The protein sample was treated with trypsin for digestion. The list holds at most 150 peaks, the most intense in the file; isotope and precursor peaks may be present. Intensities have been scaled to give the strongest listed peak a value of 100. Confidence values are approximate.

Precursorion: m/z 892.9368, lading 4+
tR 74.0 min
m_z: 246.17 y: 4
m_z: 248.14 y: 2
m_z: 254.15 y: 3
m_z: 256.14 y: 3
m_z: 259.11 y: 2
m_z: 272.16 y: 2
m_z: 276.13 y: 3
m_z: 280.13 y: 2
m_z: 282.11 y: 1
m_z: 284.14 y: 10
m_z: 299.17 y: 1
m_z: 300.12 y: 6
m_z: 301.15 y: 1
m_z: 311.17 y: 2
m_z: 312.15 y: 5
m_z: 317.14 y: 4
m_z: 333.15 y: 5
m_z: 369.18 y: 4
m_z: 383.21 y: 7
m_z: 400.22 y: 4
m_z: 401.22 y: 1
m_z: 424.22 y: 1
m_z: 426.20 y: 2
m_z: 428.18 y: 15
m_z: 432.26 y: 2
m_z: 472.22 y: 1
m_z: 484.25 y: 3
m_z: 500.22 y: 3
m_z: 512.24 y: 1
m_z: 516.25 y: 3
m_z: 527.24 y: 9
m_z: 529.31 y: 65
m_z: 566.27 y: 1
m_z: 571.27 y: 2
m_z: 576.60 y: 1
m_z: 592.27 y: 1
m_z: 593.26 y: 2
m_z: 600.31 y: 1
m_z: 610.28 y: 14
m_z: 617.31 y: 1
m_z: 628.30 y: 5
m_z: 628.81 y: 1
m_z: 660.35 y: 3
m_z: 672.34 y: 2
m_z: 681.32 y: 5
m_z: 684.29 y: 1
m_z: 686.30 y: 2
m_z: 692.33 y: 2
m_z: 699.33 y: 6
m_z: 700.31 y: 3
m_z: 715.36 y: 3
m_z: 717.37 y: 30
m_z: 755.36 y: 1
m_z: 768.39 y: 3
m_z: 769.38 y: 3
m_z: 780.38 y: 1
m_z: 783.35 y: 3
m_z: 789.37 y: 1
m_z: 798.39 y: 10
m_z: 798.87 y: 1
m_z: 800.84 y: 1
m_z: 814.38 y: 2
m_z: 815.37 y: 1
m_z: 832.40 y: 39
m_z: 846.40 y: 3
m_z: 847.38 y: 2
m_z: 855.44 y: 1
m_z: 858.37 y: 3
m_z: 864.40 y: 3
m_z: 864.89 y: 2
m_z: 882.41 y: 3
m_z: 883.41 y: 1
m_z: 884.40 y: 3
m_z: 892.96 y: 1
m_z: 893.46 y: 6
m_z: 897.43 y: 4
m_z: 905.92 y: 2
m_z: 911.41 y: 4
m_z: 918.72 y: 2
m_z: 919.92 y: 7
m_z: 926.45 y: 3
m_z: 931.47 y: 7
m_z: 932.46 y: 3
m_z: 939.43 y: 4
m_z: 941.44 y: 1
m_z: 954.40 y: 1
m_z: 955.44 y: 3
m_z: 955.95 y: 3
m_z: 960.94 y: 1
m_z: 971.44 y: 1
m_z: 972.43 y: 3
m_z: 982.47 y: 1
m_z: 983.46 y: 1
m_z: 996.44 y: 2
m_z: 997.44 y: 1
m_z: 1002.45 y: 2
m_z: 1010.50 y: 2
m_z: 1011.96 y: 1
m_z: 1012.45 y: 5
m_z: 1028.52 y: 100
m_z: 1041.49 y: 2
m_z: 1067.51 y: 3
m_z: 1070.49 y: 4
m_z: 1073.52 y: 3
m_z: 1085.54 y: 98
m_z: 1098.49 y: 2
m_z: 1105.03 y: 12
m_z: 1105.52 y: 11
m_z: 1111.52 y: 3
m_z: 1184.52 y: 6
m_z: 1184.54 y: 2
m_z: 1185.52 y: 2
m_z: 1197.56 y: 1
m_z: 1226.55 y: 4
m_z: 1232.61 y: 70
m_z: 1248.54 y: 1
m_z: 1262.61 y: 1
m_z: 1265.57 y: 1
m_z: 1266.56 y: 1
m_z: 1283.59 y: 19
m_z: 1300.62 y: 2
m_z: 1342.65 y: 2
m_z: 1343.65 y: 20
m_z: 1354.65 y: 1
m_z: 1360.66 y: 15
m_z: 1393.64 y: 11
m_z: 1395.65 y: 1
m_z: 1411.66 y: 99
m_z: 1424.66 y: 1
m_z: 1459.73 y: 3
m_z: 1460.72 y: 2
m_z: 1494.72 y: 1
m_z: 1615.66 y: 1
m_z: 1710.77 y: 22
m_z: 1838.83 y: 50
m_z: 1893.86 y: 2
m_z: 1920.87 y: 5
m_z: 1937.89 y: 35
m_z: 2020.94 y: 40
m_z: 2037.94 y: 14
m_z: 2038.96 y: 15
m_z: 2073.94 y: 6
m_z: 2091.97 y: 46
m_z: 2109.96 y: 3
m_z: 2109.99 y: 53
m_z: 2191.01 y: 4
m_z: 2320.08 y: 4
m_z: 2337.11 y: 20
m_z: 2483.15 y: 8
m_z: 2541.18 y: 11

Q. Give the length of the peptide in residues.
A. Its length is 33 residues.

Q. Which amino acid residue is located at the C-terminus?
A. K (lysine).

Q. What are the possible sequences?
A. GKDVDSIMSHNVQPSDQVTAVQFGPVDGMPWVK
Conf.: high, 99%

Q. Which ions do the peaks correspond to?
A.
y9	1028.52
b13	1411.66
y10	1085.54
y11	1232.61
y4	529.31
b20	2109.99
b17	1838.83
b20-H2O	2091.97
b19-H2O	2020.94
y7	832.40
b18	1937.89
y6	717.37
b16	1710.77
y12-NH3	1343.65
b22	2337.11
b12	1283.59
int QPSD	428.18
y12	1360.66
b21(2+)	1105.03
b24	2541.18
b13-H2O	1393.64
int PW	284.14
int PSDQV	527.24
b17(2+)	919.92
int PWV	383.21
y8	931.47
int PSD	300.12
int QFG	333.15
b18-NH3	1920.87
int PVD	312.15
int GPVD	369.18
b10	1070.49
b17-NH3(2+)	911.41
b4	400.22
b21-H2O	2191.01
b22-NH3	2320.08
y5	660.35
int PW-CO	256.14
int PVDGM	500.22
int QF	276.13
int GPV	254.15
y13	1459.73
b7	715.36
b8	846.40
int QF-CO	248.14
int VTA	272.16
y12-H2O	1342.65
y3	432.26
b11	1184.54
y7-H2O	814.38
b16-NH3(2+)	847.38
y9-H2O	1010.50
int FGPV	401.22
b15-H2O(2+)	789.37
int AVQ	299.17
y7-NH3	815.37
b3	301.15
b18-NH3(2+)	960.94
int PSD-H2O	282.11

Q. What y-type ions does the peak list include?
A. y3, y4, y5, y6, y7, y8, y9, y10, y11, y12 and y13.

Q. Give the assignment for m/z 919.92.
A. m/z 919.92 corresponds to b17(2+), i.e. the first 17 residues (GKDVDSIMSHNVQPSDQ), charge 2+.

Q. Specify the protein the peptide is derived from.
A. dihydrofolate synthase (SMACR_04026, A0A8S8ZKG6), residues 375 to 407.

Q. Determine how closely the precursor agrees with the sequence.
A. Since the calculated m/z is 892.9354, the error works out to +1.5 ppm.